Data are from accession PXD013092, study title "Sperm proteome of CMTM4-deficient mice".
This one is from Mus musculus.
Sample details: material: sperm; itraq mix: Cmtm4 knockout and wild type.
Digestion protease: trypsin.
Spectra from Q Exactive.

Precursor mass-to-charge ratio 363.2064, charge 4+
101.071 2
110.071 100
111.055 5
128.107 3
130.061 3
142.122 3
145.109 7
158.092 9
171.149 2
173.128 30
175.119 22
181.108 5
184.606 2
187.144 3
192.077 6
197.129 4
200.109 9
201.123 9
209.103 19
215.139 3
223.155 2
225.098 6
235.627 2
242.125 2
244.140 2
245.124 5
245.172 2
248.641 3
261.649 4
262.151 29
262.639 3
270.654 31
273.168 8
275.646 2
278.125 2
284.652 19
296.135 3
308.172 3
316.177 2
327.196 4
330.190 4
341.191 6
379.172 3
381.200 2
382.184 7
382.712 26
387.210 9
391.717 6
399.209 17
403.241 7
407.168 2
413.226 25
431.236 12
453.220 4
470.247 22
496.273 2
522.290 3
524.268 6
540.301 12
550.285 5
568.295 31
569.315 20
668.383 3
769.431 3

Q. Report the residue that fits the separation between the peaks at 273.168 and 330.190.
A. A residue mass of 57.021, that of glycine (G), matches the observed gap of 57.022.

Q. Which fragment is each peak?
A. imm. Q 101.071; imm. H 110.071; whole tag 145.109; y1-NH3 158.092; TV-CO internal 173.128; y1 175.119; AH-CO internal 181.108; IT-CO internal 187.144; IT-H2O internal 197.129; y3 2+ 200.109; TV internal 201.123; AH internal 209.103; IT internal 215.139; HS internal 225.098; y4 2+ 235.627; y2-H2O 244.140; y2-NH3 245.124; a1 245.172; y2 262.151; b1 273.168; b4-H2O 2+ 275.646; GTH-H2O internal 278.125; b4 2+ 284.652; GTH internal 296.135; VAH internal 308.172; b2 330.190; b5 2+ 341.191; y3-H2O 381.200; y3-NH3 382.184; b6-H2O 2+ 382.712; b6 2+ 391.717; y3 399.209; a3 403.241; b3-H2O 413.226; b3 431.236; y4-NH3 453.220; y4 470.247; a4 540.301; b4-H2O 550.285; b4 568.295; y5 569.315; y6 668.383; y7 769.431

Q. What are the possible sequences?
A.
1. [iTRAQ4plex]-QGTHITVVAHSR, probability 99%

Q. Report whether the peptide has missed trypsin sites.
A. No missed sites.